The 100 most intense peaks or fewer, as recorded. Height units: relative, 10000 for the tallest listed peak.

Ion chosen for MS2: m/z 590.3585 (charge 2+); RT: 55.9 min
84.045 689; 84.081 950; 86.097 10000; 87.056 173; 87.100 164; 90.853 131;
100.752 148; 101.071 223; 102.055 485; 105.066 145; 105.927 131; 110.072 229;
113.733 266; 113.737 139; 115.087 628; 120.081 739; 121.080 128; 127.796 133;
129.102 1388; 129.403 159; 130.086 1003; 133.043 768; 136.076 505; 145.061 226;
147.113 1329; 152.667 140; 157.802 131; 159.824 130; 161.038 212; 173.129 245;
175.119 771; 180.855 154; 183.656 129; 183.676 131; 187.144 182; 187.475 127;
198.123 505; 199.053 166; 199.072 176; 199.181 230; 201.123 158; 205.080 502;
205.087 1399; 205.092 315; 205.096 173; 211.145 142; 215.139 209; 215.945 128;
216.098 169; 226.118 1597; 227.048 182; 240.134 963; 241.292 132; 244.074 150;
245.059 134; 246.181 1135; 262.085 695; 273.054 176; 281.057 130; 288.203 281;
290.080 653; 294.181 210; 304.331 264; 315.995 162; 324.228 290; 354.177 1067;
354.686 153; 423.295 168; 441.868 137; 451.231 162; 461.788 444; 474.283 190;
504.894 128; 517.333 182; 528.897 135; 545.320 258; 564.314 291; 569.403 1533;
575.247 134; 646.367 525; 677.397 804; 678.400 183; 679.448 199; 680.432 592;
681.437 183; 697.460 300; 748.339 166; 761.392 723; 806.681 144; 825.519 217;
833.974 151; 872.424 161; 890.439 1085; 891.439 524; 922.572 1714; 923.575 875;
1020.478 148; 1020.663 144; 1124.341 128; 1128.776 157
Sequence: GSLPQQPLIVK
Chance of being right: 0.99
Could also be: nothing close
Modified residues: none; Formula: C54H94N14O15; Calculated mass: 1178.7023 Da; Error: +0.1 ppm; Share of listed intensity explained: 61%; Bond coverage: 7 of 10; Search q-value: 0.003; Stretches of unproven order: G1-S2, P7-I9
What each peak is:
86.097: imm L/I
922.572: y8
226.118: int PQ
569.403: y5
129.102: y1-H2O
147.113: y1
246.181: y2
354.177: int PQQ
130.086: y1-NH3
240.134: b3-H2O
84.081: imm K-NH3
923.575: y8 isotope
677.397: int PQQPLI
84.045: imm Q-NH3
680.432: y6-NH3
198.123: int PQ-CO
461.788: y8^2
697.460: y6
564.314: int PQQPL
324.228: int PLI
173.129: int SL-CO
145.061: b2
101.071: imm Q
825.519: y7
681.437: y6-NH3 isotope
678.400: int PQQPLI isotope
423.295: int PLIV
87.100: imm L/I isotope
451.231: int PQQP
201.123: int SL
211.145: int LP

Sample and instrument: Peptides were generated by digestion with trypsin. The spectra were recorded on Q Exactive.